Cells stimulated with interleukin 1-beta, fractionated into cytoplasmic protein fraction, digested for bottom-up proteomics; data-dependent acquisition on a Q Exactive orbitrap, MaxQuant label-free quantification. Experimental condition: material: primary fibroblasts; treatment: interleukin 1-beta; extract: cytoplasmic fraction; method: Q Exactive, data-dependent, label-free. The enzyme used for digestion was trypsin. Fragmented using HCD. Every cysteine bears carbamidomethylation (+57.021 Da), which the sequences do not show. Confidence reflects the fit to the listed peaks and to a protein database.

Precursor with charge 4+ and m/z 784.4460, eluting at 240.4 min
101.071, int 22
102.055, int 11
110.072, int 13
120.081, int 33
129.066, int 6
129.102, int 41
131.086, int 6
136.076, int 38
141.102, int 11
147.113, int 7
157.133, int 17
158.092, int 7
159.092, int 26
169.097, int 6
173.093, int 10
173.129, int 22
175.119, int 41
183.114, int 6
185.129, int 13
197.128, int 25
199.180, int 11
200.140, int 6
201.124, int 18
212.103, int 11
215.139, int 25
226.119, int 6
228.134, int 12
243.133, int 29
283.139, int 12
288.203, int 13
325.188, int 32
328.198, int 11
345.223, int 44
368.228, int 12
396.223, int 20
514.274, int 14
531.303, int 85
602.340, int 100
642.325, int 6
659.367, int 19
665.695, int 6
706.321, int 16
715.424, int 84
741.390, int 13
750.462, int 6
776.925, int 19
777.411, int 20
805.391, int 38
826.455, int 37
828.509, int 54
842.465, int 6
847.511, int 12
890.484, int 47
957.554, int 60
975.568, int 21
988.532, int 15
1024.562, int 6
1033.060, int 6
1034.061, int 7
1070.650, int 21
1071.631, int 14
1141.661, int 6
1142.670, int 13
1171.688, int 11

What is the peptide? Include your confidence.
APNLYM[+15.9949]VPQGIRPVVQLTAIEILAWGLR
ID confidence: 0.99

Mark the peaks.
{"101.07": "immonium Q", "102.06": "immonium E", "136.08": "immonium Y", "141.10": "a2", "157.13": "int(AI-CO)", "158.09": "y1-NH3", "159.09": "immonium W", "169.10": "b2", "173.09": "int(TA)", "175.12": "y1", "185.13": "int(AI)", "197.13": "int(VP)", "200.14": "int(NL-CO)", "212.10": "int(PN)", "215.14": "int(LT)", "226.12": "int(PQ)", "228.13": "int(NL)", "243.13": "int(IE)", "283.14": "b3", "288.20": "y2", "325.19": "int(PNL)", "328.20": "y3-NH3", "345.22": "y3", "368.23": "a4", "396.22": "b4", "514.27": "y4-NH3", "531.30": "y4", "602.34": "y5", "642.33": "b6-CH4SO", "706.32": "b6", "715.42": "y6", "741.39": "b7-CH4SO", "776.93": "b14²⁺", "805.39": "b7", "826.46": "b15²⁺", "828.51": "y7", "890.48": "b16²⁺", "957.55": "y8", "988.53": "b18-H2O²⁺", "1024.56": "b19-NH3²⁺", "1033.06": "b19²⁺", "1070.65": "y9", "1141.66": "y10"}

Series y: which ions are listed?
y1, y2, y3, y4, y5, y6, y7, y8, y9 and y10.